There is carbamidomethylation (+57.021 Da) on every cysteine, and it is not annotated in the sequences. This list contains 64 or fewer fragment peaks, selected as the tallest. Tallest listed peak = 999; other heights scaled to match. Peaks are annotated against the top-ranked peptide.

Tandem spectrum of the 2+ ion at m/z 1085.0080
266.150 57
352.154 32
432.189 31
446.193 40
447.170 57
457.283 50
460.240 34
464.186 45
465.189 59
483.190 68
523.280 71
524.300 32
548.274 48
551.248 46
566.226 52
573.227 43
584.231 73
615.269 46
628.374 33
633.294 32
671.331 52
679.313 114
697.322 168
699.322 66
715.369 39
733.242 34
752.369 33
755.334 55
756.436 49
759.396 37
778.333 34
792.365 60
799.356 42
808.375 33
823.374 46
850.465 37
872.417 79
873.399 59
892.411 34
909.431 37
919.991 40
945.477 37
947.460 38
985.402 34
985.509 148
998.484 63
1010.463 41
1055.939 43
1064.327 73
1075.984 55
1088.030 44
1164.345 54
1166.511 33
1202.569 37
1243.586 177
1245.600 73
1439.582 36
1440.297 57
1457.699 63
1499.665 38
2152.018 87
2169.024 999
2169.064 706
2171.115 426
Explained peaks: 523.280 y4 | 872.417 y7 +DSF | 985.509 y8 +L | 1243.586 y10 +EE | 909.431 y15(2+) | 352.154 b3 +TSY | 483.190 b4 +M | 584.231 b5 +T | 697.322 b6 +L | 1499.665 b13 | 465.189 b4-18 | 566.226 b5-18 | 679.313 b6-18 | 1166.511 b10-18 | 1075.984 precursor-18(2+)
Top candidate: TSYMTLTQEELDSFNYVK
Match confidence: 0.99
Mods: none
Elemental formula: C96H145N21O34S
Mass error: +1.4 ppm
Explained intensity: 22%
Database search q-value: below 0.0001
Measured neutral mass: 2168.001 Da
Stretches of unproven order: T1-Y3, T7-Q8, D12-S13, N15-K18

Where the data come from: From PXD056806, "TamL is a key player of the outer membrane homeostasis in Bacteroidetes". Organism(s): Flavobacterium johnsoniae. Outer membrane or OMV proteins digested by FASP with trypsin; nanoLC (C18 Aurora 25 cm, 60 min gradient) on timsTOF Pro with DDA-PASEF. Experimental condition: medium: CYE medium. Digestion protease: trypsin. The peptides were measured on timsTOF Pro.